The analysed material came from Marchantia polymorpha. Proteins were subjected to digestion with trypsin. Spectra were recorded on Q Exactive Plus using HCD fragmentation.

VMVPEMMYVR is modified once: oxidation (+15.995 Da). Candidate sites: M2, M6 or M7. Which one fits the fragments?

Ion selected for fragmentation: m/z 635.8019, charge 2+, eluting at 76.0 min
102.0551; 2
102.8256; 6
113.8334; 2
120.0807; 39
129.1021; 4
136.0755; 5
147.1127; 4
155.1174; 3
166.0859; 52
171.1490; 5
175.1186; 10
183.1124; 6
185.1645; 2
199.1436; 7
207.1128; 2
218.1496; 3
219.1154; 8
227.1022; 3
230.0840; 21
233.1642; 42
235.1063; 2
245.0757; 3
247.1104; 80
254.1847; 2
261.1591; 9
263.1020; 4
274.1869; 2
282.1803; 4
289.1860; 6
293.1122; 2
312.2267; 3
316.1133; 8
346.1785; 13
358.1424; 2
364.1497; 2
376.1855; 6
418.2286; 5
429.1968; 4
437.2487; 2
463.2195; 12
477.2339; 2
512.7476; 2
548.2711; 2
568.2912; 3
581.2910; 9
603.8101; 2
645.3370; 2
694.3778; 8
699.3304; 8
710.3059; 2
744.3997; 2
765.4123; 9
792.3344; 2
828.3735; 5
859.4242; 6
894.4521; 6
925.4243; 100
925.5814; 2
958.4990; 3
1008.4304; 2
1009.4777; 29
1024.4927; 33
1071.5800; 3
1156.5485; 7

Site assignment: M2 (VM(+15.99)VPEMMYVR). Fits M2, not M6: b2 at 247.1104, y7 at 925.4243 and y8 at 1024.4927. Fits M2, not M7: b2 at 247.1104, y7 at 925.4243 and y8 at 1024.4927.

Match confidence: very high, 99%
Labelled peaks: 175.1186: y1 | 274.1869: y2 | 437.2487: y3 | 568.2912: y4 | 699.3304: y5 | 828.3735: y6 | 925.4243: y7 | 463.2195: y7(2+) | 1024.4927: y8 | 512.7476: y8(2+) | 247.1104: b2 | 346.1785: b3 | 183.1124: b2-CH4SO | 282.1803: b3-CH4SO | 219.1154: a2 | 227.1022: PE internal | 358.1424: PEM internal | 102.0551: imm E | 136.0755: imm Y
Looks chimeric with: LFDEALYEAAK (2+), giving 147.1127: y1 | 218.1496: y2 | 261.1591: b2 | 289.1860: y3 | 376.1855: b3 | 418.2286: y4 | 581.2910: y5 | 694.3778: y6 | 765.4123: y7 | 894.4521: y8 | 1009.4777: y9 | 1156.5485: y10